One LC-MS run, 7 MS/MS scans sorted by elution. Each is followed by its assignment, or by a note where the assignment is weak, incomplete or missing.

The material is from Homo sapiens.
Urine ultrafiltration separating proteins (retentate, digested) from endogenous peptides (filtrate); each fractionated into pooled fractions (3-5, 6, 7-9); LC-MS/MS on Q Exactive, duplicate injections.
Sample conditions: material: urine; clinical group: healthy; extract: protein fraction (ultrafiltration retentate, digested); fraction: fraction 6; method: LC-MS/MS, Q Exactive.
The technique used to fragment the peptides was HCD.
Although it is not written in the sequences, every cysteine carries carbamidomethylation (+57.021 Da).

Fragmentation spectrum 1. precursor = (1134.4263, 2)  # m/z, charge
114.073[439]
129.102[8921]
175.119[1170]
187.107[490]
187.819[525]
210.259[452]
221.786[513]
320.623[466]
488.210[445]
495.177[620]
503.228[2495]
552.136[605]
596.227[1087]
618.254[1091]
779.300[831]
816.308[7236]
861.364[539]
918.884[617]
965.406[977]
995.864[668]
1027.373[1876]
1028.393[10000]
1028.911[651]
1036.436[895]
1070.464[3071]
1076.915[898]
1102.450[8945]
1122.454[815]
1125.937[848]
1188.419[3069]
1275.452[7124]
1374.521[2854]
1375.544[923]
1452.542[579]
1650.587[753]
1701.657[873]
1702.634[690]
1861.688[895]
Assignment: DVKCDM(ox)EVSCPDGYTCCR
ID confidence: very high, 99%
Calculated monoisotopic mass: 2266.8421 Da; Organism: Homo sapiens
Marked peaks: 175.12 (y1+); 495.18 (y3+); 596.23 (y4+); 816.31 (y6+); 1028.39 (y8+); 1188.42 (y9+); 1275.45 (y10+); 1374.52 (y11+); 1650.59 (y13+); 1027.37 (y16++); 1076.92 (y17++); 503.23 (b4+); 618.25 (b5+); 1452.54 (b12+); 187.11 (a2+)

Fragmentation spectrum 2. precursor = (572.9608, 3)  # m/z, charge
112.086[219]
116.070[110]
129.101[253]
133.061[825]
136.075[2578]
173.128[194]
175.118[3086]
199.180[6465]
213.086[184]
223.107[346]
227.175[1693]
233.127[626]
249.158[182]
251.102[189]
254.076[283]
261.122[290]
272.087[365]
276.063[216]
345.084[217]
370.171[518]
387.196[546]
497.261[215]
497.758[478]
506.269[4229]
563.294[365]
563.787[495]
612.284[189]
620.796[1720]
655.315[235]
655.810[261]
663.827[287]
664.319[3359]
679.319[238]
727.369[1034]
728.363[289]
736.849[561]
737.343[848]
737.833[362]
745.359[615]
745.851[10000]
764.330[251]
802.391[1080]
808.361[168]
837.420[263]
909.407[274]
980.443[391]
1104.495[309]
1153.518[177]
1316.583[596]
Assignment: LIYSNN(deam)QRPSGVPDR
ID confidence: high, 95%
Calculated monoisotopic mass: 1715.8591 Da
Marked peaks: 175.12 (y1+); 387.20 (y3+); 727.37 (y7+); 506.27 (y9++); 563.79 (y10++); 664.32 (y12++); 745.85 (y13++); 802.39 (y14++); 227.18 (b2+); 370.17 (y3-NH3+); 497.26 (y9-H2O++); 497.76 (y9-NH3++); 612.28 (y11-NH3++); 655.32 (y12-H2O++); 655.81 (y12-NH3++); 736.85 (y13-H2O++); 737.34 (y13-NH3++); 199.18 (a2+); 213.09 (internal PD); 223.11 (internal YS-CO); 251.10 (internal YS); 112.09 (immonium R-NH3); 136.08 (immonium Y)
Likely co-fragmented peptide: DCSLPYATESKECR (3+), giving 276.06 (b2+); 679.32 (y5+); 808.36 (y6+); 909.41 (y7+); 980.44 (y8+)

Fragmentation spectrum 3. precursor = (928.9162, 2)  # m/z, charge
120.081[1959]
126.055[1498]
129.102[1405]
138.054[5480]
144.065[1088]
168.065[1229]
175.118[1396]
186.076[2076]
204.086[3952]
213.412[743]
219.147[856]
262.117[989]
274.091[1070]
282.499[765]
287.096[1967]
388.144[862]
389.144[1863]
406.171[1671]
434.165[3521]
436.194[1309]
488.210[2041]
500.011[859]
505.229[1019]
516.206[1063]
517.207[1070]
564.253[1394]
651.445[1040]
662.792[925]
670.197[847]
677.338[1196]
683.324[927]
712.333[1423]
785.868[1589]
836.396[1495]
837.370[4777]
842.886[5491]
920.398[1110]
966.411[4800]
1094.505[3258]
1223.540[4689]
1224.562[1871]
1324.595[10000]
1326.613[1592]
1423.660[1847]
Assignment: GN(deam)NFVTEKECLQTCR
ID confidence: high, 95%
Calculated monoisotopic mass: 1855.8193 Da; Organism: Homo sapiens
Marked peaks: 175.12 (y1+); 436.19 (y3+); 564.25 (y4+); 677.34 (y5+); 837.37 (y6+); 966.41 (y7+); 1094.51 (y8+); 1223.54 (y9+); 1324.60 (y10+); 662.79 (y10++); 1423.66 (y11+); 712.33 (y11++); 785.87 (y12++); 842.89 (y13++); 287.10 (b3+); 434.17 (b4+); 516.21 (b5-NH3+); 406.17 (a4+); 920.40 (precursor-NH3++); 262.12 (internal NF); 120.08 (immonium F)

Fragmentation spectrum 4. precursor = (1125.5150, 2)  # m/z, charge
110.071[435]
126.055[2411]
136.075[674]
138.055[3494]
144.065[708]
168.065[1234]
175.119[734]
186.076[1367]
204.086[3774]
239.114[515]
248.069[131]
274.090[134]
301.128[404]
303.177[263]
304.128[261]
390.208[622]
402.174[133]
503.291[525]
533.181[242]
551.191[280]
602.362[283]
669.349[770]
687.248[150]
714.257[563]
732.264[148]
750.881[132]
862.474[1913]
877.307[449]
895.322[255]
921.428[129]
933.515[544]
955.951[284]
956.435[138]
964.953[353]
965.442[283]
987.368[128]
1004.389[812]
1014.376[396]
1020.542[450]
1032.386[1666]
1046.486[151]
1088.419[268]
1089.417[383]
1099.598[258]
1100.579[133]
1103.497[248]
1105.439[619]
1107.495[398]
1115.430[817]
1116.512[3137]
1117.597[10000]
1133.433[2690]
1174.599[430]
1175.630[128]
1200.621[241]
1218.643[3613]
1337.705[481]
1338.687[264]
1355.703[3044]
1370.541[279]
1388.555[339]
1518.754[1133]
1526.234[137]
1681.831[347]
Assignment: GTYSCYYHTPSAPYVLSQR
ID confidence: very high, 99%
Calculated monoisotopic mass: 2249.0212 Da; Organism: Homo sapiens
Marked peaks: 175.12 (y1+); 303.18 (y2+); 390.21 (y3+); 503.29 (y4+); 602.36 (y5+); 862.47 (y7+); 933.52 (y8+); 1020.54 (y9+); 1117.60 (y10+); 1218.64 (y11+); 1355.70 (y12+); 1518.75 (y13+); 1681.83 (y14+); 921.43 (y15++); 964.95 (y16++); 1046.49 (y17++); 732.26 (b6+); 895.32 (b7+); 1032.39 (b8+); 1133.43 (b9+); 1388.56 (b12+); 1100.58 (y10-NH3+); 1338.69 (y12-NH3+); 669.35 (y12-H2O++); 750.88 (y13-H2O++); 955.95 (y16-H2O++); 956.44 (y16-NH3++); 304.13 (b3-H2O+); 551.19 (b5-H2O+); 714.26 (b6-H2O+); 1014.38 (b8-H2O+); 1115.43 (b9-H2O+); 1370.54 (b12-H2O+); 1004.39 (a8+); 1105.44 (a9+); 1116.51 (precursor-H2O++); 239.11 (internal HT); 248.07 (internal SC); 301.13 (internal YH); 402.17 (internal YHT); 110.07 (immonium H); 136.08 (immonium Y)

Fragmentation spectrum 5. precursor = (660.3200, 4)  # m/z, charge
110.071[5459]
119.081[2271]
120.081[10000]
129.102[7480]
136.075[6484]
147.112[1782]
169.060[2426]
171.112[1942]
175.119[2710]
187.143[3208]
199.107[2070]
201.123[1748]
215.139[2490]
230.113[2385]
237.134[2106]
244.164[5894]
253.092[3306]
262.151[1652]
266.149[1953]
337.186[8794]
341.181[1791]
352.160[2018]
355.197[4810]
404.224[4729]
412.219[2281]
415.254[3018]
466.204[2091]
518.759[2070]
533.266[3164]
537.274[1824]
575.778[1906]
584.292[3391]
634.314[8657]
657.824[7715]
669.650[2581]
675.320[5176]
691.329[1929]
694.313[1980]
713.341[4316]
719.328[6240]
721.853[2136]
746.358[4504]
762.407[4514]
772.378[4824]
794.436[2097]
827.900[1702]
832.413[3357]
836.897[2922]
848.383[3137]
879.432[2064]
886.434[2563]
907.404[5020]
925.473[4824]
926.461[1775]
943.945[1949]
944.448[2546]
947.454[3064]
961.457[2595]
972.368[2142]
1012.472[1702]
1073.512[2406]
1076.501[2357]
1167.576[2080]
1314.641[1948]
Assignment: EGTINVHDVETQFNQYKTEAASR picked at isotope +1
ID confidence: high, 90%
Calculated monoisotopic mass: 2636.2467 Da; Organism: Homo sapiens
Marked peaks: 175.12 (y1+); 262.15 (y2+); 404.22 (y4+); 533.27 (y5+); 634.31 (y6+); 762.41 (y7+); 925.47 (y8+); 1167.58 (y10+); 584.29 (y10++); 1314.64 (y11+); 657.82 (y11++); 721.85 (y12++); 772.38 (y13++); 836.90 (y14++); 886.43 (y15++); 943.95 (y16++); 1012.47 (y17++); 675.32 (y17+++); 746.36 (y19+++); 518.76 (y9-NH3++); 575.78 (y10-NH3++); 713.34 (y12-NH3++); 827.90 (y14-H2O++); 169.06 (b2-H2O+); 848.38 (b8-H2O+); 947.45 (b9-H2O+); 1076.50 (b10-H2O+); 187.14 (internal TI-CO); 215.14 (internal TI); 230.11 (internal TQ); 237.13 (internal VH); 253.09 (internal HD); 352.16 (internal VHD); 466.20 (internal NVHD); 110.07 (immonium H); 120.08 (immonium F); 136.08 (immonium Y); 944.45 (y16++ M+1)

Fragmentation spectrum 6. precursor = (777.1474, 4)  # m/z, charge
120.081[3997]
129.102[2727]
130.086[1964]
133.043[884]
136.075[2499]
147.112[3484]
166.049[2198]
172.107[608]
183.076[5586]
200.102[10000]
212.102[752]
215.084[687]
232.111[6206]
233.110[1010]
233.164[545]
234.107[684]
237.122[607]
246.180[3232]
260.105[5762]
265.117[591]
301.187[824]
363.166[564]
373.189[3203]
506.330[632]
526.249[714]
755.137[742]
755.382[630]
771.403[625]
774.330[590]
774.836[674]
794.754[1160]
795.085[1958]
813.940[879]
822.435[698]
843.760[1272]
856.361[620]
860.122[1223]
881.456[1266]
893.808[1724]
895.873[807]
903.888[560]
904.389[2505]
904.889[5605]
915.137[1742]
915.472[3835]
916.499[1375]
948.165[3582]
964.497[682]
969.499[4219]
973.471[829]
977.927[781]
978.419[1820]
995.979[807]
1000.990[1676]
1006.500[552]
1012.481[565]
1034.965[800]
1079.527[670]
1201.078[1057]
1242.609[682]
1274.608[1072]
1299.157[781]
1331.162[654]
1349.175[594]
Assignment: AQYTLM(ox)AQAVDRDTNRPLEPPSEFIVK
ID confidence: high, 90%
Calculated monoisotopic mass: 3104.5601 Da; Organism: Homo sapiens
Marked peaks: 147.11 (y1+); 246.18 (y2+); 506.33 (y4+); 813.94 (y14++); 794.75 (y21+++); 843.76 (y22+++); 881.46 (y23+++); 915.14 (y24+++); 969.50 (y25+++); 200.10 (b2+); 363.17 (b3+); 129.10 (y1-H2O+); 130.09 (y1-NH3+); 183.08 (b2-NH3+); 172.11 (a2+); 120.08 (immonium F); 136.08 (immonium Y); 795.09 (y21+++ M+1); 915.47 (y24+++ M+1)

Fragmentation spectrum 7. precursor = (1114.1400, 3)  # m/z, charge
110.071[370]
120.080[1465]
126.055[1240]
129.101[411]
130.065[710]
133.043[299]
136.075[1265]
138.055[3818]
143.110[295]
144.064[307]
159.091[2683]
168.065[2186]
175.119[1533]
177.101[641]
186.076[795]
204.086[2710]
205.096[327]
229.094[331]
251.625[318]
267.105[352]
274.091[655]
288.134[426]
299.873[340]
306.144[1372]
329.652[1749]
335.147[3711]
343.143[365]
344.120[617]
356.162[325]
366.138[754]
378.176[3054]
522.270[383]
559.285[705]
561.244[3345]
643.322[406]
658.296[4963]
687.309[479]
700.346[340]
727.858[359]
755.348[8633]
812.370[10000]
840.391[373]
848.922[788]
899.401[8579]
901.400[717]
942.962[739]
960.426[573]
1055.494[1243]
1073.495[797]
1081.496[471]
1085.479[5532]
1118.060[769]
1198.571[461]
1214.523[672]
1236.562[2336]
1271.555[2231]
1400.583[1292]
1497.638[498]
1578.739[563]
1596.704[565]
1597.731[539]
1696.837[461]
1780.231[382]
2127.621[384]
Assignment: GFTMIGEHSIYCTVN(deam)NDEGEWSGPPPECR
ID confidence: low, 45%
Runners-up: GFTMIGEHSIYCTVNN(deam)DEGEWSGPPPECR (very low, 35%); GFTMIGEHSIYCTVNNDEGEWSGPPPECR picked at isotope +1 (very low, 20%)
Organism: Homo sapiens
Marked peaks (best match): 175.12 (y1+); 335.15 (y2+); 561.24 (y4+); 658.30 (y5+); 329.65 (y5++); 755.35 (y6+); 378.18 (y6++); 812.37 (y7+); 899.40 (y8+); 1085.48 (y9+); 1214.52 (y10+); 1271.56 (y11+); 1400.58 (y12+); 205.10 (b2+); 306.14 (b3+); 960.43 (b9+); 1073.50 (b10+); 1236.56 (b11+); 1497.64 (b13+); 1596.70 (b14+); 288.13 (b3-H2O+); 1055.49 (b10-H2O+); 177.10 (a2+); 267.11 (internal EH); 110.07 (immonium H); 120.08 (immonium F); 133.04 (immonium C(cam)); 136.08 (immonium Y); 159.09 (immonium W)